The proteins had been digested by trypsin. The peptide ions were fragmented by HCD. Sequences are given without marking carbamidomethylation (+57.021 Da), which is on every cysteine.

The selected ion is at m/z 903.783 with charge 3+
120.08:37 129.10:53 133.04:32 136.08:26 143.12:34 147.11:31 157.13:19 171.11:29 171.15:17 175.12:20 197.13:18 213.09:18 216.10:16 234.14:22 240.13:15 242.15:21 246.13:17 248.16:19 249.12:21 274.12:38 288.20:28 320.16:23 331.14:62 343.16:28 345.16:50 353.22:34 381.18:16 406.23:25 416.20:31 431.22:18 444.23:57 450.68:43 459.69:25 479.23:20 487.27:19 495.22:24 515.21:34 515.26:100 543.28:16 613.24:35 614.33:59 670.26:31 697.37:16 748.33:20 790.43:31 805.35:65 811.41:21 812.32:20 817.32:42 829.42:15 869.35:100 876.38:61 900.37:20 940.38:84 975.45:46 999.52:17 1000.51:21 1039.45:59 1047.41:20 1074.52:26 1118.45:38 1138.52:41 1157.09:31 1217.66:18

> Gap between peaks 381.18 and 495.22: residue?
Delta = 114.04; match: asparagine (N) (residue mass 114.04).

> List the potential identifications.
AVCLAVQSIGIGDSSIVVAGGMENM(ox)SK
Assignment confidence: high, 85%
Other contenders: AVCLAVQSIGIGDSSIVVAGGM(ox)ENMSK (very low, 10%)

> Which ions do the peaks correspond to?
- y1, 147.11
- y2, 234.14
- y3, 381.18
- y4, 495.22
- y7, 812.32
- y8, 869.35
- y9, 940.38
- y10, 1039.45
- y11, 1138.52
- b2, 171.11
- b3, 331.14
- b4, 444.23
- b5, 515.26
- b6, 614.33
- b8, 829.42
- b10, 999.52
- y1-H2O, 129.10
- y4-CH4SO, 431.22
- y7-CH4SO, 748.33
- y8-CH4SO, 805.35
- y9-CH4SO, 876.38
- y10-CH4SO, 975.45
- y11-CH4SO, 1074.52
- b8-H2O, 811.41
- a2, 143.12
- a5, 487.27
- internal GIGD, 343.16
- internal CLA, 345.16
- immonium C(cam), 133.04

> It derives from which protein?
Acetyl-CoA acetyltransferase, cytosolic (ACAT2, Q9BWD1), residues 98 to 124.

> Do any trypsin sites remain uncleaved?
Zero.